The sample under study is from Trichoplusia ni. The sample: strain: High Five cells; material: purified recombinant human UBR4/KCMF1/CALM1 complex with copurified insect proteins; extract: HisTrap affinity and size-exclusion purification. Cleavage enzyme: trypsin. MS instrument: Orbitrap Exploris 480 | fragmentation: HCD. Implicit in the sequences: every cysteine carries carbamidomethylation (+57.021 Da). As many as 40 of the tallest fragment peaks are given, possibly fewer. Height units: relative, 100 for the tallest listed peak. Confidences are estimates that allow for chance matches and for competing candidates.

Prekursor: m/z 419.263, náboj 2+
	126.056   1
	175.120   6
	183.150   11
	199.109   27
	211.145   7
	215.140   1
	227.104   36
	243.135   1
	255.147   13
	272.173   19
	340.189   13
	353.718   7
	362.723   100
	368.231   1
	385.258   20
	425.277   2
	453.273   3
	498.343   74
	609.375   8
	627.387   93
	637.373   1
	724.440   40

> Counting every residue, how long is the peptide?
Residues: 7.

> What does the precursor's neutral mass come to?
In daltons, 836.511, from (m/z − 1.00728) × 2.

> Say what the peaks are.
- 175.12: y1 +R
- 272.17: y2 +P
- 385.26: y3 +I
- 498.34: y4 +I
- 627.39: y5 +E
- 724.44: y6 +P
- 362.72: y6++
- 211.15: b2 +LP
- 340.19: b3 +E
- 453.27: b4 +I
- 255.15: y2-NH3
- 368.23: y3-NH3
- 609.38: y5-H2O
- 353.72: y6-H2O++
- 183.15: a2
- 425.28: a4
- 199.11: int PE-CO
- 215.14: int EI-CO
- 227.10: int PE
- 243.14: int EI

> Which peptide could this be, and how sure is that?
LPEIIPR
Chance of being right: 99%
Other contenders: none